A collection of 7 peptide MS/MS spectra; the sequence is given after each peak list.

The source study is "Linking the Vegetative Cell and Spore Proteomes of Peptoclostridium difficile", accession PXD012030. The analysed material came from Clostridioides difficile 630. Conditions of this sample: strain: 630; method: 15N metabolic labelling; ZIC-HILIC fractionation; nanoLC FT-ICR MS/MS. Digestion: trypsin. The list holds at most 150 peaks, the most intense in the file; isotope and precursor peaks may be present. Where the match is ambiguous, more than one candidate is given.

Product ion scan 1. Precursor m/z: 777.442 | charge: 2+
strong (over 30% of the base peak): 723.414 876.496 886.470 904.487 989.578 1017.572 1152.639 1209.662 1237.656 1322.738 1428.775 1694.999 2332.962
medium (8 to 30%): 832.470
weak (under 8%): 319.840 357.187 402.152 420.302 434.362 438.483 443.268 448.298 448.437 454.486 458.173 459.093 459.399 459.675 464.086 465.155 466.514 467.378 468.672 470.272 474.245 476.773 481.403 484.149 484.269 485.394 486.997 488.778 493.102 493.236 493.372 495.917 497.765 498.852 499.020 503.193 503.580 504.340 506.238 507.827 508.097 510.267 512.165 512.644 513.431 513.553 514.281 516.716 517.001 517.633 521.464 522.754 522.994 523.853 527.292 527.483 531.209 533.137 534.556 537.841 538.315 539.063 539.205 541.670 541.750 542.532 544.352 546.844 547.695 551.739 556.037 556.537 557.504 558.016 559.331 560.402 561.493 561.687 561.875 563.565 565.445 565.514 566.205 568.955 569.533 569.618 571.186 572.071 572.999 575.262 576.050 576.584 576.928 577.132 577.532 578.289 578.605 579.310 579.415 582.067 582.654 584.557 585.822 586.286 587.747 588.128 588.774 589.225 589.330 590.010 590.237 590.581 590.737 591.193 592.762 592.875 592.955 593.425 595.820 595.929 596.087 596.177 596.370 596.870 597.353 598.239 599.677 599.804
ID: RAEIGLTYIYGIGK, strong, 90%
Molecular formula: C72H116N18O20; Explained intensity: 49%; Measured neutral mass: 1552.869 Da; Residues whose order the peaks leave open: R1-E3, L6-Y8, Y10-G11, I12-K14
Peak identities: [(357.187, "b3"), (470.272, "b4"), (527.292, "b5"), (904.487, "b8"), (1017.572, "b9"), (1237.656, "b11"), (510.267, "b5-NH3"), (723.414, "b7-H2O"), (886.470, "b8-H2O"), (876.496, "a8"), (989.578, "a9"), (1209.662, "a11")]

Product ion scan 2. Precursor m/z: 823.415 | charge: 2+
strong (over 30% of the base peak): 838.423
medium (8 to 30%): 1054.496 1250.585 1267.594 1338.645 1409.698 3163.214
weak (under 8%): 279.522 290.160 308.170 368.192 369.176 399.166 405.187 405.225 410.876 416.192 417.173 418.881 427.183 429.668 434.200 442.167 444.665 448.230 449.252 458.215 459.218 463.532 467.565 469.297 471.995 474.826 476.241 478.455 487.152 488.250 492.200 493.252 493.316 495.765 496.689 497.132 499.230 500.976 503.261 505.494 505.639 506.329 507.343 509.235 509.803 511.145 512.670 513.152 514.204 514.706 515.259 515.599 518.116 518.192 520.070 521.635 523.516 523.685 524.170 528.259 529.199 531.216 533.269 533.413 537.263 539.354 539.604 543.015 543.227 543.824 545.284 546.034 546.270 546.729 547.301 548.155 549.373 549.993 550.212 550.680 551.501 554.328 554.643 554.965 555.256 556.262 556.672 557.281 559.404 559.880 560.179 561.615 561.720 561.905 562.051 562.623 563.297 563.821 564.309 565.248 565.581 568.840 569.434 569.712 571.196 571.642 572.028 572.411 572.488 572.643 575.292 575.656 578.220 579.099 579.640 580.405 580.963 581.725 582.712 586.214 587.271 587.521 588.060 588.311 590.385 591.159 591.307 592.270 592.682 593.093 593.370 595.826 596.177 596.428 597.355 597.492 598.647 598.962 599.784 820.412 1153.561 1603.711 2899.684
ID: VHAANVTDFQSAVMR, very strong, 99%
Molecular formula: C70H112N22O22S; Explained intensity: 59%; Measured neutral mass: 1644.815 Da; Residues whose order the peaks leave open: V1-A3, A4-N5, T7-D8, F9-Q10, S11-A12, V13-R15
Peak identities: [(405.225, "y3"), (563.297, "y5"), (838.423, "y7"), (1054.496, "y9"), (1153.561, "y10"), (1338.645, "y12"), (308.170, "b3"), (493.252, "b5"), (545.284, "y5-H2O"), (546.270, "y5-NH3"), (820.412, "y7-H2O"), (1250.585, "y11-NH3"), (290.160, "b3-H2O"), (575.292, "b6-NH3"), (434.200, "internal-FQSA")]

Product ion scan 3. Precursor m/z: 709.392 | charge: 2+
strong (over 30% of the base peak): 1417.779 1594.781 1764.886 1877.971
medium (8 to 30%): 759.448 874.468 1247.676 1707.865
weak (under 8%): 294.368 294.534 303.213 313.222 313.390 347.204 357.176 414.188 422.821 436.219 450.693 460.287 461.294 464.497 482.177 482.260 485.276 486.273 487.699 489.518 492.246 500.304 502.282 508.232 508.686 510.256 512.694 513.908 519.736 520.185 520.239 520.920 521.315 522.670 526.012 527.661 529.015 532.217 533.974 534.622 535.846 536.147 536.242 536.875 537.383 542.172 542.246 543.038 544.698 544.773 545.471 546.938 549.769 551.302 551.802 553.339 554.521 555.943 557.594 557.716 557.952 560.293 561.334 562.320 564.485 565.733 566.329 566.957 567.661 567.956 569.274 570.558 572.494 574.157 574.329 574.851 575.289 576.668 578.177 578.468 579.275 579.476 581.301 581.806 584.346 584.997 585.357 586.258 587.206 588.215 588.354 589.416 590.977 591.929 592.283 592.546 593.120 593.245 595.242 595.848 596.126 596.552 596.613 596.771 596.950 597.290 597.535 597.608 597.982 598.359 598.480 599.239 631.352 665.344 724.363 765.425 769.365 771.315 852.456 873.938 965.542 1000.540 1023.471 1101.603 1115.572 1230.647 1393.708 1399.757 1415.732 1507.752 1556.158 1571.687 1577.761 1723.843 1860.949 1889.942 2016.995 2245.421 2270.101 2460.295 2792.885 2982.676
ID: GLPNALSYAIDRK, strong, 90%
Molecular formula: C63H104N18O19; Explained intensity: 17%; Measured neutral mass: 1416.769 Da; Residues whose order the peaks leave open: G1-L2, P3-A5, Y8-I10, R12-K13
Peak identities: [(303.213, "y2"), (765.425, "y6"), (852.456, "y7"), (965.542, "y8"), (1247.676, "y11"), (566.329, "b6"), (1000.540, "b10"), (1115.572, "b11"), (584.346, "y5-H2O"), (1230.647, "y11-NH3"), (436.219, "b5-NH3"), (1417.779, "p")]

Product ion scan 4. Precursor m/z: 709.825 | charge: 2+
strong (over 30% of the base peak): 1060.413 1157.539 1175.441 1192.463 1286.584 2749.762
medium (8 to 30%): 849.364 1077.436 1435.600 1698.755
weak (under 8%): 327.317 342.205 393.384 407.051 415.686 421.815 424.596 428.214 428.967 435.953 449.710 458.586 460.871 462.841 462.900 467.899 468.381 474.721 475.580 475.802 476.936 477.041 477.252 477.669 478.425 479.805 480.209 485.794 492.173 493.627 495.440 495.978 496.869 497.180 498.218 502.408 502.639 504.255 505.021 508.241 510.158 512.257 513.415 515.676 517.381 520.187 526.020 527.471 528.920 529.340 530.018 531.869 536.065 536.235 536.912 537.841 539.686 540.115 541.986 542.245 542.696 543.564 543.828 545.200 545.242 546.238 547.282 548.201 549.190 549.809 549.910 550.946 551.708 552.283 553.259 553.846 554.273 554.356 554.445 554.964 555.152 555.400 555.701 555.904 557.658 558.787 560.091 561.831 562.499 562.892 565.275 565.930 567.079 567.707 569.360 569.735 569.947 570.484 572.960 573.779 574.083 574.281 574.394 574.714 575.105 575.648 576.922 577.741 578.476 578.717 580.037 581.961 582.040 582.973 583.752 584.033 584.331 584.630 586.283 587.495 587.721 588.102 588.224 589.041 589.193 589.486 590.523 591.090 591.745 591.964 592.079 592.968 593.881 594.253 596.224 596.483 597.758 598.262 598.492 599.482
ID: LIDNNSNKEEEN, strong, 90%
Molecular formula: C56H91N17O26; Explained intensity: 61%; Measured neutral mass: 1417.635 Da; Residues whose order the peaks leave open: S6-K8
Peak identities: [(520.187, "y4"), (849.364, "y7"), (1077.436, "y9"), (1192.463, "y10"), (342.205, "b3"), (1157.539, "b10"), (1286.584, "b11"), (1060.413, "y9-NH3"), (1175.441, "y10-NH3"), (587.721, "y10-H2O++"), (552.283, "b5-H2O"), (553.259, "b5-NH3"), (588.224, "y10-H2O++ iso1")]

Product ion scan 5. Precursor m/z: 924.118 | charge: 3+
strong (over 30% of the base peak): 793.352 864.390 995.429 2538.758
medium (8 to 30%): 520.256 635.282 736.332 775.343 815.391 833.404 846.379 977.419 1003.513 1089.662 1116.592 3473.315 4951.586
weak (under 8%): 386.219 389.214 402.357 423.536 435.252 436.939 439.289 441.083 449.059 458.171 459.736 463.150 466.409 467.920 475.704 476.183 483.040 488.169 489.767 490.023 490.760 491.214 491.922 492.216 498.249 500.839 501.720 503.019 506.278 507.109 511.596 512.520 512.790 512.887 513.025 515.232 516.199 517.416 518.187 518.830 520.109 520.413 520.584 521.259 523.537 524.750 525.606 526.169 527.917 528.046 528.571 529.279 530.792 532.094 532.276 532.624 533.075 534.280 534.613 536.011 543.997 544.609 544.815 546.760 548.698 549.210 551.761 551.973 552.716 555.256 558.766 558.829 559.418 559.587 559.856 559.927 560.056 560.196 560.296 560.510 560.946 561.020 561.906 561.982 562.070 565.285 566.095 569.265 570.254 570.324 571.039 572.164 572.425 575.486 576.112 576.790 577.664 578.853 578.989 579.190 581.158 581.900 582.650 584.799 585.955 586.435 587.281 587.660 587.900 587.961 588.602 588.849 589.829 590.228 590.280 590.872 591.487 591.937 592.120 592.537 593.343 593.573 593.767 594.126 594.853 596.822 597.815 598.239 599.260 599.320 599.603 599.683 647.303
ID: GVFDLDSVGILQTAETLM(+15.99)AGTDMAGNK, strong, 90%
Molecular formula: C117H192N30O43S2; Explained intensity: 50%; Measured neutral mass: 2769.332 Da; Residues whose order the peaks leave open: G1-L5, S7-V8, G9-I10, Q12-M18, A24-K27
Peak identities: [(389.214, "y4"), (520.256, "y5"), (635.282, "y6"), (736.332, "y7"), (793.352, "y8"), (864.390, "y9"), (532.276, "b5"), (647.303, "b6"), (833.404, "b8"), (1003.513, "b10"), (1116.592, "b11"), (775.343, "y8-H2O"), (846.379, "y9-H2O"), (815.391, "b8-H2O"), (491.214, "internal-FDLD"), (492.216, "internal-FDLD iso1"), (521.259, "y5 iso1")]

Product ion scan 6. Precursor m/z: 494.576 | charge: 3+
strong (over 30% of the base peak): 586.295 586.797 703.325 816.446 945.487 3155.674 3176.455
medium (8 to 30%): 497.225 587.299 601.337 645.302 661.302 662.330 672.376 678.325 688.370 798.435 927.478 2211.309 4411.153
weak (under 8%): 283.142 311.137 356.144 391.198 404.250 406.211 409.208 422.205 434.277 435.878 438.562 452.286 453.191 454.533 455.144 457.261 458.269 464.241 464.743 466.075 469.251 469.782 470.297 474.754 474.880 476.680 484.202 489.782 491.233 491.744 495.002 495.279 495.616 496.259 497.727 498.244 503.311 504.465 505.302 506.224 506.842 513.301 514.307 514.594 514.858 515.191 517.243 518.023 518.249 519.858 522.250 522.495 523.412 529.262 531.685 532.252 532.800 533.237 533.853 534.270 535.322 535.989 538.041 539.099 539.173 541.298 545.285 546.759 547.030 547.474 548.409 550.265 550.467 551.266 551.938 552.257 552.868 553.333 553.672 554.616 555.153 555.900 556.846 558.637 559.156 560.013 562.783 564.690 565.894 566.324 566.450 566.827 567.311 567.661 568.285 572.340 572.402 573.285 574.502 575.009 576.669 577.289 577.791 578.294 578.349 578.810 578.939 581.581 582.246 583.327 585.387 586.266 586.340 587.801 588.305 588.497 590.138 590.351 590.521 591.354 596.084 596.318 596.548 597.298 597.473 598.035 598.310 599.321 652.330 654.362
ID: FYPEEPESVKEK, very strong, 99%
Molecular formula: C68H100N14O23; Explained intensity: 44%; Measured neutral mass: 1480.706 Da; Residues whose order the peaks leave open: F1-Y2, P3-E4, P6-E7, S8-V9, K10-K12
Peak identities: [(404.250, "y3"), (590.351, "y5"), (816.446, "y7"), (945.487, "y8"), (586.295, "y10++"), (391.198, "y10+++"), (311.137, "b2"), (572.340, "y5-H2O"), (798.435, "y7-H2O"), (927.478, "y8-H2O"), (464.241, "y8-H2O++"), (577.289, "y10-H2O++"), (283.142, "a2"), (356.144, "internal-PEE"), (541.298, "internal-PESVK"), (464.743, "y8-H2O++ iso1"), (577.791, "y10-H2O++ iso1"), (578.294, "y10-H2O++ iso2"), (586.797, "y10++ iso1"), (587.299, "y10++ iso2"), (587.801, "y10++ iso3"), (591.354, "y5 iso1")]

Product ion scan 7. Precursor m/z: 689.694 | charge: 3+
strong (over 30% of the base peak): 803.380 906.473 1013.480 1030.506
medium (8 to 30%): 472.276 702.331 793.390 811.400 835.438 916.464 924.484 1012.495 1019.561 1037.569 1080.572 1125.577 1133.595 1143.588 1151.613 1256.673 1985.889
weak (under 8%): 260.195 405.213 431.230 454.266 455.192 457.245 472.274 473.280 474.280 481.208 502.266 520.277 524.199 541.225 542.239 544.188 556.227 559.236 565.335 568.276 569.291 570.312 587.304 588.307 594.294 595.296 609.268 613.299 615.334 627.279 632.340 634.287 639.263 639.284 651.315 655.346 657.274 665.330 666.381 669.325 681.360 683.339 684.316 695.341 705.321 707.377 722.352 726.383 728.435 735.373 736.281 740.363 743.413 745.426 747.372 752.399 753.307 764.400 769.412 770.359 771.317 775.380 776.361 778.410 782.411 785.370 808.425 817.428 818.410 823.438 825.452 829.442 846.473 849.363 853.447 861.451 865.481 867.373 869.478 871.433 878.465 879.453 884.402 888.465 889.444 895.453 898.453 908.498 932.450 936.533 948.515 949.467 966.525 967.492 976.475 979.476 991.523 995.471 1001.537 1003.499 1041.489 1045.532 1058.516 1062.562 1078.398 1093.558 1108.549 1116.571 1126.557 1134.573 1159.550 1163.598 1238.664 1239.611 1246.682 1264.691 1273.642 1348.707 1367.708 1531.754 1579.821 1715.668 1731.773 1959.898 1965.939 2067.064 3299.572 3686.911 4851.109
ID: ALATYYQLINLTDDPDLK, very strong, 99%
Molecular formula: C94H147N21O31; Explained intensity: 65%; Measured neutral mass: 2066.060 Da; Residues whose order the peaks leave open: A1-Y5, P15-D16, L17-K18
Peak identities: [(260.195, "y2"), (472.276, "y4"), (587.304, "y5"), (702.331, "y6"), (803.380, "y7"), (916.464, "y8"), (1030.506, "y9"), (1143.588, "y10"), (1256.673, "y11"), (520.277, "b5"), (683.339, "b6"), (811.400, "b7"), (924.484, "b8"), (1037.569, "b9"), (1151.613, "b10"), (1264.691, "b11"), (454.266, "y4-H2O"), (569.291, "y5-H2O"), (684.316, "y6-H2O"), (785.370, "y7-H2O"), (898.453, "y8-H2O"), (1012.495, "y9-H2O"), (1013.480, "y9-NH3"), (1125.577, "y10-H2O"), (1126.557, "y10-NH3"), (1238.664, "y11-H2O"), (1367.708, "y12-NH3"), (502.266, "b5-H2O"), (665.330, "b6-H2O"), (793.390, "b7-H2O"), (1019.561, "b9-H2O"), (1133.595, "b10-H2O"), (1246.682, "b11-H2O"), (1348.707, "b12-NH3"), (655.346, "a6"), (2067.064, "p"), (405.213, "internal-YQL"), (455.192, "internal-YYQ"), (568.276, "internal-YYQL"), (473.280, "y4 iso1"), (474.280, "y4 iso2"), (588.307, "y5 iso1")]